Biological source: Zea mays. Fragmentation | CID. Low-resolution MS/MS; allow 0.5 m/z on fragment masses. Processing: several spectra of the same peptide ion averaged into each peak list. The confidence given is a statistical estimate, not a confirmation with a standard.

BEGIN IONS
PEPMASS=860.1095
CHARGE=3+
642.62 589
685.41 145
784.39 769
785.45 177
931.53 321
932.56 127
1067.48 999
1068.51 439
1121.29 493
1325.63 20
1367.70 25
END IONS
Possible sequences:
1. [TMT6plex]-GLAITVFHSGALDPADYPADYR	90%
Modifications: a TMT 6/10/11-plex tag on the N-terminus | Protein: DIMBOA UDP-glucosyltransferase BX9 (BX9, B4G072) | Protein positions: 39-60 | Species: Zea mays
Fragment ions: 1067.48 = y9, 685.41 = b5, 931.53 = b7, 642.62 = b11(2+), 1121.29 = b20(2+), 784.39 = y6 or b6, 932.56 = b7 M+1